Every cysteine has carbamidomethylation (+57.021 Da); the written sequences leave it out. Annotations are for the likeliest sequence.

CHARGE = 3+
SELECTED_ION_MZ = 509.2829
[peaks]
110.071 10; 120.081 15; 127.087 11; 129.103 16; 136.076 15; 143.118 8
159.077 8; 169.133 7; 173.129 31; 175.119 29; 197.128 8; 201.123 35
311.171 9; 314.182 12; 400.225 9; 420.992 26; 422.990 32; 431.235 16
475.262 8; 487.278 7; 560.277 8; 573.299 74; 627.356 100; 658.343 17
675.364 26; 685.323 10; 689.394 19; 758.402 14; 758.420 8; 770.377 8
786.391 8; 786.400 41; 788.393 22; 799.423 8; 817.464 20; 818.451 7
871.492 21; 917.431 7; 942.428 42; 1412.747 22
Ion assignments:
175.119,y1+ +R
431.235,y4+ +NAA
627.356,y6+ +PV
314.182,y6++
1412.747,y13+
658.343,b6+
786.400,b7+ +Q
143.118,a2+
758.402,a7+
311.171,internal-PVN
110.071,immonium H
Possible sequences:
#1 LGVNHHQIPVNAAR (90%)
Precursor error: -0.3 ppm
Explained intensity: 35%
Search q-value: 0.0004
Source protein: Catalase A (katA, O52762)
Position in protein: 346-359
Taxon: Pseudomonas aeruginosa
Stretches of unproven order: G2-H6, P9-V10, N11-A13

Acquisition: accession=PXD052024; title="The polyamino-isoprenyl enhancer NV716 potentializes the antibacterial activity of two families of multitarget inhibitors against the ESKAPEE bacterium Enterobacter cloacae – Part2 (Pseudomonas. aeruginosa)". Organism of origin: Pseudomonas aeruginosa BWHPSA046. Sample conditions: strain: PAO1; material: total cell lysate; extract: streptavidin enrichment of desthiobiotin-clicked proteins. Digestion protease: trypsin. Instrument: Q Exactive Plus. Fragment peaks have been charge-reduced to 1+ wherever their charge could be determined.